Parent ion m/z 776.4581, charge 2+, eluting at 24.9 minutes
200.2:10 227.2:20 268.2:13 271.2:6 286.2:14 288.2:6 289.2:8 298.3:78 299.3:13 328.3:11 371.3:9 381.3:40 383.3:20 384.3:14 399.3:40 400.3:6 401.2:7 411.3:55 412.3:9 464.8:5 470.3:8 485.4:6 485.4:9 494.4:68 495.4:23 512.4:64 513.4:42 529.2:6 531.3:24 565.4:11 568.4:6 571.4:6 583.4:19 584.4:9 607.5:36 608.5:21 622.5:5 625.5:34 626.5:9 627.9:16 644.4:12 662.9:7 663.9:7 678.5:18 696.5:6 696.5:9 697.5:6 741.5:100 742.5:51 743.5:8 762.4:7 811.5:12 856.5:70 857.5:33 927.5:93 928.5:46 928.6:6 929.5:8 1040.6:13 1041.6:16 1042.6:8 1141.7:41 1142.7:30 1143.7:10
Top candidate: LLAITIADPLQDIR
Estimated confidence: 99%
Competing matches: nothing close
Explained intensity: 70%
Bond coverage: 10 of 13
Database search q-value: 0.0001
Protein match: Serine/threonine-protein kinase TOR1 (TOR1, P35169)
Position in protein: 636-649
Organism: Saccharomyces cerevisiae
Residues whose order the peaks leave open: Q11-D12, I13-R14
Fragment assignments: 288.2: y(2); 531.3: y(4); 644.4: y(5); 741.5: y(6); 856.5: y(7); 927.5: y(8); 1040.6: y(9); 1141.7: y(10); 571.4: y(10)^2; 627.9: y(11)^2; 227.2: b(2); 298.3: b(3); 411.3: b(4); 512.4: b(5); 625.5: b(6); 696.5: b(7); 811.5: b(8); 271.2: y(2)-NH3; 494.4: b(5)-H2O; 607.5: b(6)-H2O; 678.5: b(7)-H2O; 383.3: a(4); 412.3: b(4) M+1; 495.4: b(5)-H2O M+1; 626.5: b(6) M+1; 742.5: y(6) M+1; 857.5: y(7) M+1; 928.5: y(8) M+1; 1142.7: y(10) M+1

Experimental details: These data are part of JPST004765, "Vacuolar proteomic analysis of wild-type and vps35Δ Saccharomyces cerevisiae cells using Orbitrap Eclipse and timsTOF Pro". In terms of species, the sample is from Saccharomyces cerevisiae. Digestion was done with trypsin. Fragments were measured at unit resolution, so match them within 0.5 m/z.